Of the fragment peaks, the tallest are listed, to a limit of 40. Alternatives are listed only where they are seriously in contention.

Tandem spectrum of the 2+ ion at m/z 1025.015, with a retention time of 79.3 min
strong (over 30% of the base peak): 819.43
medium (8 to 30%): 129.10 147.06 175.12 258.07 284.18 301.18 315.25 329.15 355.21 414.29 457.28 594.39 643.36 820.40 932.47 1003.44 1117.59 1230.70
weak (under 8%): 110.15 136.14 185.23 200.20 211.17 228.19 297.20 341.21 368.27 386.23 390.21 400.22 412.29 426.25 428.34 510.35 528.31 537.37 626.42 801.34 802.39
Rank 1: AADAAGASGFINALPQGFNTR - 0.99
PTMs: none
Calculated monoisotopic mass: 2048.0076 Da
Bonds covered: 12 of 20
Precursor neutral mass: 2048.015 Da
Ions assigned: {"y7": 819.43, "a4": 301.18, "y10 or b13": 1117.59, "b3": 258.07, "y8 or b11": 932.47, "y7+i": 820.40, "b4": 329.15, "y9": 1003.44, "y11": 1230.70, "y1": 175.12, "b6": 457.28, "y5": 594.39, "b5": 400.22, "y3": 390.21, "y4": 537.37, "b7": 528.31, "b7-H2O": 510.35}

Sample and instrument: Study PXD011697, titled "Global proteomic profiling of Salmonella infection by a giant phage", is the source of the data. The sample was sourced from Salmonella phage SPN3US. Recorded for this sample: material: cells; medium: M9CA medium with glucose. Proteins were cut into peptides with trypsin. Acquisition was done on Orbitrap Fusion Lumos. Fragment masses are of low resolution, good to about 0.5 m/z.